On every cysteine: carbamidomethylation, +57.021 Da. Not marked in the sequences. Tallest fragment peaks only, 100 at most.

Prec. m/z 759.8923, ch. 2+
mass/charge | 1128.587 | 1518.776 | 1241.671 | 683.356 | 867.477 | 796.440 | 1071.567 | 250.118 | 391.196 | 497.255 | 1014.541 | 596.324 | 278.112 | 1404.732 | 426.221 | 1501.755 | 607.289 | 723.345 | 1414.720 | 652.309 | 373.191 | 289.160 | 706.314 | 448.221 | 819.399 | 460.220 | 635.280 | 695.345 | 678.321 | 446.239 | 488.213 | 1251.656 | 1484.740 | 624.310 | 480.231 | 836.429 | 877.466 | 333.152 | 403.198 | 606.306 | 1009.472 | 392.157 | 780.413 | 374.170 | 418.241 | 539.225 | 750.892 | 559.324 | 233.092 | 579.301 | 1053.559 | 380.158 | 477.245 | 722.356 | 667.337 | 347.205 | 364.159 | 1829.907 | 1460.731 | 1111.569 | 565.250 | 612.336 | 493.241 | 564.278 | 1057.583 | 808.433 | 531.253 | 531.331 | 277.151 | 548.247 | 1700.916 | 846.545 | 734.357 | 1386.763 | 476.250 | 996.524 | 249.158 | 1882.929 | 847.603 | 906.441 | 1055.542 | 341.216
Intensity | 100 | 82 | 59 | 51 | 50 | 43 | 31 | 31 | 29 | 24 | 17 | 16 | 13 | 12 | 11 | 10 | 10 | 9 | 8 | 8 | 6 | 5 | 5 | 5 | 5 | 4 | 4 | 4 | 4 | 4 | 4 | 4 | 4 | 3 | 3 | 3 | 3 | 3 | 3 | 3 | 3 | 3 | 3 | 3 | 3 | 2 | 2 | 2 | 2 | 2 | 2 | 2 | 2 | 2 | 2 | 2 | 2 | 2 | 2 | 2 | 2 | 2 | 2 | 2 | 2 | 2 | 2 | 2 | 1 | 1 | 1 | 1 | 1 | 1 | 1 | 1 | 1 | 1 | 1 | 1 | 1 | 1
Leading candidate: NYLGGFALSVAHNR
Certainty: high
Next best: none in contention
Elemental formula: C68H103N21O19
Monoisotopic mass: 1517.7739 Da
Precursor error: -2.5 ppm
Share of listed intensity explained: 85%
Bond coverage: 12 of 13
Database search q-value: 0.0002
Protein: Tyrosine-protein kinase SYK (Syk, P48025)
What each peak is: a(2) (250.118), b(2) (278.112), y(2) (289.160), int(GGFA) (333.152), b(3)-NH3 (374.170), b(3) (391.196), y(3) (426.221), b(4) (448.221), y(4)-NH3 (480.231), b(5)-NH3 (488.213), y(4) (497.255), y(5)-NH3 (579.301), y(5) (596.324), y(12)-H2O²⁺ (612.336), a(6) (624.310), b(6)-NH3 (635.280), b(6) (652.309), y(6) (683.356), a(7) (695.345), b(7)-NH3 (706.314), b(7) (723.345), precursor-H2O²⁺ (750.892), y(7) (796.440), a(8) (808.433), b(8)-NH3 (819.399), b(8) (836.429), y(8) (867.477), b(9)-NH3 (906.441), y(9)-H2O (996.524), y(9) (1014.541), y(10)-H2O (1053.559), y(10) (1071.567), y(11)-NH3 (1111.569), y(11) (1128.587), y(12) (1241.671), y(13) (1404.732), precursor (1518.776)

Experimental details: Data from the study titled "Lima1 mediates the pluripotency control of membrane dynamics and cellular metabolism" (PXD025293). Species sampled: Mus musculus. Protease for the digest: trypsin. Data acquired on timsTOF Pro. Fragment peaks have been charge-reduced to 1+ wherever their charge could be determined.